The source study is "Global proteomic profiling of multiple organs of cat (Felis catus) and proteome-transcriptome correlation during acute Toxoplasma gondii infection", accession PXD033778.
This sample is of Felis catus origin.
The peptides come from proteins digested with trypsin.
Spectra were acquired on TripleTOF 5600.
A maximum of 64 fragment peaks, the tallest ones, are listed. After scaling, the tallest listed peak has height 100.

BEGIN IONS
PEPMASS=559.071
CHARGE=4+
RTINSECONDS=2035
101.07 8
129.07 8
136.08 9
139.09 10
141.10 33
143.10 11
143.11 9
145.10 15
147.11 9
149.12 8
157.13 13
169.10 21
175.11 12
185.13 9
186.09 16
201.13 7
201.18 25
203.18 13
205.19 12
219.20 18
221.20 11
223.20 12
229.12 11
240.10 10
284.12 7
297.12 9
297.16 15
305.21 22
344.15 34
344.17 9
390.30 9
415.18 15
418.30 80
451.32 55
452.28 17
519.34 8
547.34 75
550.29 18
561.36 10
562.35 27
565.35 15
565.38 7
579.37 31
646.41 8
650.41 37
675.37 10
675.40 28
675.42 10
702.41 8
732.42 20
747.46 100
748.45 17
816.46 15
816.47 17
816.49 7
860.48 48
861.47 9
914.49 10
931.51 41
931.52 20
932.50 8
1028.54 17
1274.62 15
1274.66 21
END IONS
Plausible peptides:
  (+304.21)-LEQGQAIDDLVPAQK(+304.21) | 0.99
Mods: an iTRAQ 8-plex tag on the N-terminus and an iTRAQ 8-plex tag on K15
Formula: C84[13C]14H165N25[15N]2O31
Calculated mass: 2232.2575 Da
Share of listed intensity explained: 63%
Backbone bonds with an ion: 11 of 14
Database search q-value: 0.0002
Taxon: Felis catus
Observed mass: 2232.255 Da
Order not fixed by the main ion series: I7-D9, L10-V11
Ion assignments: 451.32 (y1), 579.37 (y2), 650.41 (y3), 747.46 (y4), 418.30 (b1), 547.34 (b2), 675.40 (b3), 732.42 (b4), 860.48 (b5), 931.51 (b6), 1274.66 (b9), 562.35 (y2-NH3), 914.49 (b6-NH3), 390.30 (a1), 519.34 (a2), 141.10 (PA-CO internal), 157.13 (AI-CO internal), 169.10 (PA internal), 185.13 (AI internal), 186.09 (QG internal), 229.12 (ID internal), 297.16 (PAQ internal), 344.15 (IDD internal), 415.18 (AIDD internal), 305.21 (cleaved tag)